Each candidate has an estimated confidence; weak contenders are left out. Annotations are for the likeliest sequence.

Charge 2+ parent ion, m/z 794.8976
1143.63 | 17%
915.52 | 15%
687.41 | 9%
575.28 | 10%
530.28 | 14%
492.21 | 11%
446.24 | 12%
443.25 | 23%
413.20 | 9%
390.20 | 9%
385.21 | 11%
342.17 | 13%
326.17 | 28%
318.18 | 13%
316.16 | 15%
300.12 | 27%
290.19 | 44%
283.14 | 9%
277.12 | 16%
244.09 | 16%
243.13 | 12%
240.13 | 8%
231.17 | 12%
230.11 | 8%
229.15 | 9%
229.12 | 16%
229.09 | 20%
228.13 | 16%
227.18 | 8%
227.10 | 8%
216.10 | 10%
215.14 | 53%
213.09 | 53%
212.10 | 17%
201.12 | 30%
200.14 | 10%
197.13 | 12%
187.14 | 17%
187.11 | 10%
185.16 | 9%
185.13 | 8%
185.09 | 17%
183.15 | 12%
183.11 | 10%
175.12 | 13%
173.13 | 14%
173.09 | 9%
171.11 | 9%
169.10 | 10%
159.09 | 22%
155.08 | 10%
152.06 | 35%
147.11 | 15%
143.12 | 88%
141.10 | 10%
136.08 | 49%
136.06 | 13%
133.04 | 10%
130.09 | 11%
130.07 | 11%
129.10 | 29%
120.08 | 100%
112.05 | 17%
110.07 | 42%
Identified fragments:
159.09	imm(W)
187.14	a2
197.13	b2-H2O
215.14	b2
231.17	y2
443.25	y4
530.28	y5
Hits:
* TLNEWSSQISPDLV [60%]
* another sequence or form [40%]

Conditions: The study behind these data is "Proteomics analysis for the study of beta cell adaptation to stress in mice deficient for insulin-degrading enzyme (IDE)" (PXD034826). This one is from Mus musculus. Sample details: strain: NOD; material: pancreatic islets. Digestion of the proteins employed trypsin. Acquired on timsTOF. Multiply charged fragments may be listed at their singly charged m/z, since the data were charge-deconvoluted.